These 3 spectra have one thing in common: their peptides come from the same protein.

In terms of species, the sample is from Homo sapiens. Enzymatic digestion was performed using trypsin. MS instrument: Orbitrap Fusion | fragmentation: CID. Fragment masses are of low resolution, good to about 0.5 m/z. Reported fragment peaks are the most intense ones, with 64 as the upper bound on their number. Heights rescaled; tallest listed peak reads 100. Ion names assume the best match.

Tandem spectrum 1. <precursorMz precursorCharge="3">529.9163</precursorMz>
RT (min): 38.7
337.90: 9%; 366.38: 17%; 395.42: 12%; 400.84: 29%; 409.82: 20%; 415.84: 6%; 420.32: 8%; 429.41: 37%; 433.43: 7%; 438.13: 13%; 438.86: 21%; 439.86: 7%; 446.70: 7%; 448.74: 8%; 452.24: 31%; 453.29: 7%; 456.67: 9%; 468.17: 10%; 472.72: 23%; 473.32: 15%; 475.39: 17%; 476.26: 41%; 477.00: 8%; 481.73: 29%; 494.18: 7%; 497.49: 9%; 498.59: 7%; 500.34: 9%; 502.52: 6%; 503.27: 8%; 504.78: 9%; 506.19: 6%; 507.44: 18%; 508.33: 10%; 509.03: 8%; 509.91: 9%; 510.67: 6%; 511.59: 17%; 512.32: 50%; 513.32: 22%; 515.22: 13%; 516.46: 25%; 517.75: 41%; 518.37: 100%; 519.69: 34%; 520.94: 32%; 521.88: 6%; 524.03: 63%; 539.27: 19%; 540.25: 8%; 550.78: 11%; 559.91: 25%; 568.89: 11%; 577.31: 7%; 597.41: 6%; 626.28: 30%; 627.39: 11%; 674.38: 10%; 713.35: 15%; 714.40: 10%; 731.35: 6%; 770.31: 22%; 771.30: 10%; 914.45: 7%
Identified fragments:
m/z 452.24: y4
m/z 539.27: y5
m/z 626.28: y6
m/z 713.35: y7
m/z 770.31: y8
m/z 429.41: y9²⁺
m/z 914.45: y10
m/z 674.38: b4
m/z 337.90: b4²⁺
m/z 731.35: b5
m/z 366.38: b5²⁺
m/z 409.82: b6²⁺
m/z 438.13: b7²⁺
m/z 481.73: b8²⁺
m/z 568.89: b10²⁺
m/z 597.41: b11²⁺
m/z 448.74: y10-H2O²⁺
m/z 472.72: b8-H2O²⁺
m/z 559.91: b10-H2O²⁺
m/z 524.03: precursor-H2O³⁺
m/z 453.29: y4 13C
m/z 540.25: y5 13C
m/z 627.39: y6 13C
m/z 771.30: y8 13C
Putative peptide: [TMT6plex]-HGSYGSGSSSGGYR (0.99)

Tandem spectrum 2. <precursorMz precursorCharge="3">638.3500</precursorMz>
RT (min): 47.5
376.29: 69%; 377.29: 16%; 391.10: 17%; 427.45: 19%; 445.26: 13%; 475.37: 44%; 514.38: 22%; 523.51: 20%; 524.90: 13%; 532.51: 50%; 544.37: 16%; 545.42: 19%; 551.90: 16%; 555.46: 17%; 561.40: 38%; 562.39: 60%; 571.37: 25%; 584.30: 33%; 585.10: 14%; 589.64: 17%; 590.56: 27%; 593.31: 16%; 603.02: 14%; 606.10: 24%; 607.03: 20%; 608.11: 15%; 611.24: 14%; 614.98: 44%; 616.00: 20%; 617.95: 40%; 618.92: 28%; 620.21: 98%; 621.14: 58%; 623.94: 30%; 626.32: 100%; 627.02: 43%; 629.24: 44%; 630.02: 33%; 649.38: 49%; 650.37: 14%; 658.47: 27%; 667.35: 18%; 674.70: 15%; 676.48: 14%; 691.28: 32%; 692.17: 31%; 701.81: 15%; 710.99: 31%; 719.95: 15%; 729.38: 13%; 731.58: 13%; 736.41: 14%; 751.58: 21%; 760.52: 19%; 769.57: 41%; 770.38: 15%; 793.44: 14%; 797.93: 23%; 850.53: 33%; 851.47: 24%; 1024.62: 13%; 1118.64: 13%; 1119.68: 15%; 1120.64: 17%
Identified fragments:
m/z 376.29: y1
m/z 475.37: y2
m/z 562.39: y3
m/z 649.38: y4
m/z 736.41: y5
m/z 793.44: y6
m/z 850.53: y7
m/z 1024.62: y9
m/z 691.28: y10²⁺
m/z 797.93: y13²⁺
m/z 445.26: b8²⁺
m/z 1120.64: b11
m/z 676.48: b14²⁺
m/z 719.95: b15²⁺
m/z 544.37: y3-H2O
m/z 551.90: b11-H2O²⁺
m/z 623.94: b13-H2O²⁺
m/z 667.35: b14-H2O²⁺
m/z 710.99: b15-H2O²⁺
m/z 532.51: b10²⁺ or y13³⁺
m/z 760.52: b16-H2O²⁺ or y12-H2O²⁺
m/z 769.57: b16²⁺ or y12²⁺
m/z 377.29: y1 13C
m/z 650.37: y4 13C
Putative peptide: GSSSGGVK[TMT6plex]SSGGSSSVK[TMT6plex] (0.99)

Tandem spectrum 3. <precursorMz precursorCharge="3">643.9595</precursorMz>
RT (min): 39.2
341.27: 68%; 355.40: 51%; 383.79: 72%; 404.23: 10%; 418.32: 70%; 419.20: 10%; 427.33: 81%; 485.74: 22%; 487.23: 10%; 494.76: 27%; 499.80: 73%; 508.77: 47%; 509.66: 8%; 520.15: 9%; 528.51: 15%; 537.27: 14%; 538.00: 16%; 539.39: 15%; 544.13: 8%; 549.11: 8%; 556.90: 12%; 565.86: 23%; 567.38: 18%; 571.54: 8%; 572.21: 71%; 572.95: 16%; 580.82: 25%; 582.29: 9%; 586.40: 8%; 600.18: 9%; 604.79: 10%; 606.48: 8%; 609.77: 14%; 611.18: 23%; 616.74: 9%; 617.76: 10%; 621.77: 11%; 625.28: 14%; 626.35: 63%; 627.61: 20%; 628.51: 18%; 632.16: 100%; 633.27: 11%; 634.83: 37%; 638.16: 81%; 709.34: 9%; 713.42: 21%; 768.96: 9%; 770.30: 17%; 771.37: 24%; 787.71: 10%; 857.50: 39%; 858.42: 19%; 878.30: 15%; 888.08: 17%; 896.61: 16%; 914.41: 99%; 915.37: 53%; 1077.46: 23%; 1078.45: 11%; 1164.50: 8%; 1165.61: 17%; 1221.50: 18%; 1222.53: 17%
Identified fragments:
m/z 626.35: y6
m/z 713.42: y7
m/z 770.30: y8
m/z 857.50: y9
m/z 914.41: y10
m/z 1077.46: y11
m/z 1164.50: y12
m/z 1221.50: y13
m/z 611.18: y13²⁺
m/z 709.34: b7
m/z 355.40: b7²⁺
m/z 383.79: b8²⁺
m/z 427.33: b9²⁺
m/z 508.77: b10²⁺
m/z 537.27: b11²⁺
m/z 580.82: b12²⁺
m/z 609.77: b13²⁺
m/z 878.30: b19²⁺
m/z 499.80: b10-H2O²⁺
m/z 528.51: b11-H2O²⁺
m/z 539.39: y11²⁺ or y5
m/z 638.16: precursor-H2O³⁺
m/z 858.42: y9 13C
m/z 915.37: y10 13C
m/z 1078.45: y11 13C
m/z 1222.53: y13 13C
Putative peptide: [TMT6plex]-GGGGGGHGSYGSGSSSGGYR (0.99)

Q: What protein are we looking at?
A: Keratin, type II cytoskeletal 1 (KRT1, P04264).

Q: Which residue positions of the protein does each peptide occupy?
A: GGGGGGHGSYGSGSSSGGYR (569-588), HGSYGSGSSSGGYR (575-588), GSSSGGVKSSGGSSSVK (617-633).

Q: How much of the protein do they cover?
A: 37 of 644 amino acid residues (6%).